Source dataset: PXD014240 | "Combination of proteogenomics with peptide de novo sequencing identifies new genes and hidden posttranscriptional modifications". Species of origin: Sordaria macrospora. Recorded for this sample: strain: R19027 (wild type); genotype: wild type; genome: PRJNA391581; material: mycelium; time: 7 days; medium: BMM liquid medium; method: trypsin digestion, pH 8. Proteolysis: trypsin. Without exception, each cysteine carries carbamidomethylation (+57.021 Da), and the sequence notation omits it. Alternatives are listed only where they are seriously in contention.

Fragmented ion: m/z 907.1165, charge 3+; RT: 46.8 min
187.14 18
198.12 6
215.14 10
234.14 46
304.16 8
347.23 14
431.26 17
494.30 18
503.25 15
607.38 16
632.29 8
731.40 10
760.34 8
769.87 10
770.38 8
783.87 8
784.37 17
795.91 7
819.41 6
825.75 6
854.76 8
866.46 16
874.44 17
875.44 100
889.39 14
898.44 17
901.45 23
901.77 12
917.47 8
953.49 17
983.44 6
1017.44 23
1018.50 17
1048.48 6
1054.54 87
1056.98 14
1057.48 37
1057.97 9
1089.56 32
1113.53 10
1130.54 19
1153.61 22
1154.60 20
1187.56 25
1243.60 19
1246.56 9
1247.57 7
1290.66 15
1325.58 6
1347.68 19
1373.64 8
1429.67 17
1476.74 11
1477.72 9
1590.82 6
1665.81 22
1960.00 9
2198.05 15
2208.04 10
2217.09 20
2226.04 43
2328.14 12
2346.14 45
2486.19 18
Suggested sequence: TGSKEEQEQIIEGHVTSGSDIFISK (0.99)
Mods: none; Theoretical neutral mass: 2718.3348 Da; Error: -2.6 ppm; Intensity explained: 58%; Bonds covered: 18 of 24; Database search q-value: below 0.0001; Protein: D-3-phosphoglycerate dehydrogenase (SMACR_03452, A0A8S8ZXM4); Precursor neutral mass: 2718.328 Da; Residues the ladder does not order: T1-K4, G18-D20, S24-K25
Ion assignments: y10 = 1054.54, y2 = 234.14, y21 = 2346.14, b21 = 2226.04, p-NH3+++ = 901.45, b9 = 1017.44, b15 = 1665.81, y11 = 1153.61, y20 = 2217.09, b10 = 1130.54, b11 = 1243.60, y13 = 1347.68, b23 = 2486.19, y4 = 494.30, b13 = 1429.67, y9 = 953.49, y8 = 866.46, y5 = 607.38, y12 = 1290.66, b5 = 503.25, a21 = 2198.05, b8 = 889.39, b20++ = 1056.98, y3 = 347.23, y21-H2O = 2328.14, y14 = 1476.74, b21++ = 1113.53, b21-H2O = 2208.04, y18 = 1960.00, b6 = 632.29, b14++ = 783.87, b7 = 760.34, b20-NH3++ = 1048.48